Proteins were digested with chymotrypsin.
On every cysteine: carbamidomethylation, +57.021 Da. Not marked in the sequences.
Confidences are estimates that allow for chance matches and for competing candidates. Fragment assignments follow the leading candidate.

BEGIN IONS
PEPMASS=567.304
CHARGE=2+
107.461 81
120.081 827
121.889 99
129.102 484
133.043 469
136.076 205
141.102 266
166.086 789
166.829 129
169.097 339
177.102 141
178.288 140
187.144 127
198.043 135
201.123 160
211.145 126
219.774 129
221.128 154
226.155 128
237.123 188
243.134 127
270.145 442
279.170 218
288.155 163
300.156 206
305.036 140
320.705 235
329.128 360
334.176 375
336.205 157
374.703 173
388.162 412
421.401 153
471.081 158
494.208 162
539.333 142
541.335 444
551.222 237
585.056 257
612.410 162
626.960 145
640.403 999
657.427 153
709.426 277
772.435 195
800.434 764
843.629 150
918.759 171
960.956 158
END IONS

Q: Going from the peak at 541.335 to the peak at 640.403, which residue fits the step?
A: The residue mass of valine (V) is 99.068, which matches the gap of 99.068.

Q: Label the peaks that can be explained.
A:
  166.086 y_1
  237.123 y_2
  334.176 y_3
  494.208 y_4
  541.335 b_5
  640.403 b_6
  320.705 b_6++
  800.434 b_7
  612.410 a_6
  772.435 a_7
  300.156 internal LDA
  329.128 internal CPA
  120.081 Imm-F
  133.043 Imm-C(cam)

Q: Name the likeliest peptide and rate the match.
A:
1. KLDALVCPAF	99%

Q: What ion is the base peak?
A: m/z 640.403: b_6, the first 6 residues (KLDALV), charge 1+.

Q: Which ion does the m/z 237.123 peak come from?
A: The m/z 237.123 peak is y_2, meaning the last 2 residues (AF), charge 1+.

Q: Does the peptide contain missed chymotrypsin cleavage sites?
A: 2, C-terminal to L2 and L5.

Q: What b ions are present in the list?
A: b5, b6 and b7.